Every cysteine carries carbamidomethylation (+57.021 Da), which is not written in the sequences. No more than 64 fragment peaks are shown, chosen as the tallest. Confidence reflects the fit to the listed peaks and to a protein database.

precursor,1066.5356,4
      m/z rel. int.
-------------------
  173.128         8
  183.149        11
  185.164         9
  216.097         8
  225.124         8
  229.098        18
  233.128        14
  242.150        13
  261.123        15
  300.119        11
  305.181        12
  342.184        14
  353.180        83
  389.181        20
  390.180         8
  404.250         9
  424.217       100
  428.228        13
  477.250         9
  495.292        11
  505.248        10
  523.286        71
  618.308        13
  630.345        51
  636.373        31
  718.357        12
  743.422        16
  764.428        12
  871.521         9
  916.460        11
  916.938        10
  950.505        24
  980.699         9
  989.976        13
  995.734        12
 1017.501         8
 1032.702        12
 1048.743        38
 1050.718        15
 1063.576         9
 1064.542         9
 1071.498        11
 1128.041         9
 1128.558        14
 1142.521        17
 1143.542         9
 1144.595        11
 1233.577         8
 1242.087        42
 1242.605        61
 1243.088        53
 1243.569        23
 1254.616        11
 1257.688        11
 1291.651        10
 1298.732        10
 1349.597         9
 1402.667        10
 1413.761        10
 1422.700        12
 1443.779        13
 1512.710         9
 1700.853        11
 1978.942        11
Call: [Gln->pyro-Glu]-QLQAVLQWIAASQFNVPMLYFMGDDDGQLEKLPEVSAK
P(correct): 99%
Modifications: cyclisation to pyroglutamate on the N-terminus
Formula: C194H296N46O58S2
Theoretical neutral mass: 4262.1068 Da
Intensity explained: 56%
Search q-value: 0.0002
Protein match: A-kinase anchor protein 4 (AKAP4, A0A8U0MUB6)
Protein positions: 766-803
Assigned peaks: 424.217 b4, 353.180 b3, 523.286 b5, 630.345 y6, 1242.087 y22²⁺, 636.373 b6, 950.505 b8, 229.098 internal PM, 743.422 y7, 342.184 internal PML, 242.150 internal LQ, 989.976 y18²⁺, 428.228 internal LQW, 305.181 y3, 764.428 b7, 1978.942 y18, 1071.498 y19²⁺, 495.292 a5, 1700.853 y16, 1291.651 y23²⁺, 1298.732 y12, 1413.761 y13, 505.248 internal PMLY, 1063.576 b9, 1128.041 y20²⁺, 871.521 y8, 404.250 y4, 225.124 b2, 1233.577 y22-NH3²⁺, 216.097 internal SQ

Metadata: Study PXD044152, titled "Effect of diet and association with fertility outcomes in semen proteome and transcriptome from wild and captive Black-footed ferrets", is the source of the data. Sample species: Mustela nigripes. Recorded for this sample: material: semen (pooled by diet group); method: C18 nanoLC 60 min, Orbitrap Exploris 480, data-dependent acquisition. The peptides result from digestion with trypsin.